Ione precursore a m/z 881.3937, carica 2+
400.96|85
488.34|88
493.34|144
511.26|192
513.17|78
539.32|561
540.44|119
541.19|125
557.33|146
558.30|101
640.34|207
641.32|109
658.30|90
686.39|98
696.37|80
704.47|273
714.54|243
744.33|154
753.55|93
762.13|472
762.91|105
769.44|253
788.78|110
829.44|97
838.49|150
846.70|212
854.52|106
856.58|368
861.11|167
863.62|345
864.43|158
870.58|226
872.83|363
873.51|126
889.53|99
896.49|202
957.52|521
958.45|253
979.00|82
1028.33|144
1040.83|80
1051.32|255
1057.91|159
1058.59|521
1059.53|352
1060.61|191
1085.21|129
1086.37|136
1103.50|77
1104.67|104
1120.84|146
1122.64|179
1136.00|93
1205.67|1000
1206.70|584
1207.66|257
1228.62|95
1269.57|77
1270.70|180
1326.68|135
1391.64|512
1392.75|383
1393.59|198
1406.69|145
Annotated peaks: 493.34 [y4], 640.34 [y5], 769.44 [y6], 856.58 [y7], 957.52 [y8], 1058.59 [y9], 1205.67 [y10], 1391.64 [y11], 696.37 [y11^2+], 557.33 [b5], 704.47 [b6], 1122.64 [b10], 1269.57 [b11], 1326.68 [b12], 838.49 [y7-H2O], 539.32 [b5-H2O], 686.39 [b6-H2O], 1104.67 [b10-H2O], 872.83 [p-H2O^2+], 540.44 [b5-H2O 13C], 641.32 [y5 13C], 958.45 [y8 13C], 1059.53 [y9 13C], 1206.70 [y10 13C], 1392.75 [y11 13C]
Assignment: EGALWFTTSEFGC(cam)EK (firm)
Mods: carbamidomethylation on C13
Formula: C79H112N18O26S
Calculated mass: 1760.7716 Da
Error: +0.7 ppm
Bonds covered: 9 of 14
Protein match: Arginine--tRNA ligase (argS, A0ABT5USR9)
Location: 298-312
Precursor neutral mass: 1760.773 Da

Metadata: The sample under study is from Eubacterium limosum. Sample conditions: strain: ATCC 8486; genome: CP019962.1; material: cells; treatment: gamma-butyrobetaine as growth substrate; dose: 50 mM; medium: defined anaerobic low salt medium. Protease: trypsin. Tandem mass spectra were obtained on Orbitrap Fusion. Fragment tolerance: 0.5 m/z.